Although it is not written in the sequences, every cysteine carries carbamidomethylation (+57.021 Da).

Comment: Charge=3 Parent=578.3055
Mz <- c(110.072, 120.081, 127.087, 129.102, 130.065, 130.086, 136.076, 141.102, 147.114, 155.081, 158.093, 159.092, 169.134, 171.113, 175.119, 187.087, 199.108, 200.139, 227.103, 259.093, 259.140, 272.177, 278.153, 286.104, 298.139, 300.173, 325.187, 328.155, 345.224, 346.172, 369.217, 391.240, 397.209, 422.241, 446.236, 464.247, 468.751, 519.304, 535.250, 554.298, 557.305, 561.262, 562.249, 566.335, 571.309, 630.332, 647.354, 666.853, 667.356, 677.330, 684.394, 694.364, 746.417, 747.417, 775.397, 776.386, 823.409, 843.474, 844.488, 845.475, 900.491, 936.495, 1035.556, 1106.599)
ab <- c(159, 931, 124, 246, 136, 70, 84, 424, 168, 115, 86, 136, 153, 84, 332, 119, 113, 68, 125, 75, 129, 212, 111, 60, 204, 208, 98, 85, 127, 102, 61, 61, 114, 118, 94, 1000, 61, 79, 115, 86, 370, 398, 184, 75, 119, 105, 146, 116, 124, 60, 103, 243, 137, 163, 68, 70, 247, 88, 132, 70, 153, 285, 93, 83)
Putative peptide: LWTPEAVIEHPDAVR
Confidence in the match: 0.99
Also possible: -
PTMs: none
Elemental formula: C79H121N21O23
Matched intensity: 31%
Protein: S-methylmethionine--homocysteine S-methyltransferase BHMT2 (BHMT2, Q9H2M3)
Position in protein: 43-57
Measured neutral mass: 1731.895 Da
Specificity: one end was not made by the enzyme
Annotated peaks: 175.119 [y1], 345.224 [y3], 557.305 [y5], 694.364 [y6], 823.409 [y7], 936.495 [y8], 468.751 [y8 2+], 1035.556 [y9], 1106.599 [y10], 666.853 [y12 2+], 300.173 [b2], 158.093 [y1-NH3], 677.330 [y6-NH3], 272.177 [a2], 298.139 [internal PEA], 397.209 [internal PEAV], 110.072 [immonium H], 159.092 [immonium W], 667.356 [y12 2+ isotope]

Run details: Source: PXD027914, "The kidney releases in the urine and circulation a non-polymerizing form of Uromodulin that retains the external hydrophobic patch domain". Source species: Homo sapiens. Sample conditions: material: urine; method: Orbitrap Exploris 480, FAIMS 3 compensation voltages, 180 min gradient. The proteins were cleaved with trypsin. Fragmentation used: HCD.